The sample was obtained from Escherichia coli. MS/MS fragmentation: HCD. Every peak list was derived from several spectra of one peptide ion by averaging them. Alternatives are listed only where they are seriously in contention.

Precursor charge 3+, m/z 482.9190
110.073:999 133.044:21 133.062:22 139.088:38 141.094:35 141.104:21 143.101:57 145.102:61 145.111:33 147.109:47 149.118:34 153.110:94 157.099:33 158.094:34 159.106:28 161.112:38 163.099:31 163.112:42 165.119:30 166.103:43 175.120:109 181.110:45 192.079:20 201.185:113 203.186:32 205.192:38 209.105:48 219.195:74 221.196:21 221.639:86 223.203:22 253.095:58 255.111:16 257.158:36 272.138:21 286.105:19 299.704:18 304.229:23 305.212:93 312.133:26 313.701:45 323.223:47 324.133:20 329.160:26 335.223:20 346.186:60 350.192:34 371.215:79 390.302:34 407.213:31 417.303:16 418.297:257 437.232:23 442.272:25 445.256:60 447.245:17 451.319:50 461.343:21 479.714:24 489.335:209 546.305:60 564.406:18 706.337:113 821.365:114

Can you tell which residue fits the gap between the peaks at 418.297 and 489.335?
Between the peaks lies a gap of 71.038, matching alanine (A), for which the residue mass is 71.037.

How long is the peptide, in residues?
The peptide is 10 residues long.

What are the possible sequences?
[iTRAQ8plex]-IAHDC[Carbamidomethyl]TVGNR
Match probability: 99%
Also possible: -

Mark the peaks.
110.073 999 imm. H
133.044 21 imm. C(cam)
133.062 22 ?
139.088 38 ?
141.094 35 ?
141.104 21 ?
143.101 57 ?
145.102 61 ?
145.111 33 ?
147.109 47 ?
149.118 34 ?
153.110 94 ?
157.099 33 int VG
158.094 34 y1-NH3
159.106 28 ?
161.112 38 ?
163.099 31 ?
163.112 42 ?
165.119 30 ?
166.103 43 ?
175.120 109 y1
181.110 45 int AH-CO
192.079 20 ?
201.185 113 ?
203.186 32 ?
205.192 38 ?
209.105 48 int AH
219.195 74 ?
221.196 21 ?
221.639 86 ?
223.203 22 ?
253.095 58 int HD
255.111 16 ?
257.158 36 ?
272.138 21 y2-NH3
286.105 19 ?
299.704 18 ?
304.229 23 ?
305.212 93 tag ion
312.133 26 ?
313.701 45 b3++
323.223 47 ?
324.133 20 int AHD
329.160 26 y3-NH3
335.223 20 ?
346.186 60 y3
350.192 34 ?
371.215 79 b4++
390.302 34 a1
407.213 31 ?
417.303 16 ?
418.297 257 b1
437.232 23 ?
442.272 25 ?
445.256 60 y4
447.245 17 ?
451.319 50 ?
461.343 21 a2
479.714 24 y8++
489.335 209 b2
546.305 60 y5
564.406 18 ?
706.337 113 y6
821.365 114 y7

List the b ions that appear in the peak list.
b1, b2, b3 and b4.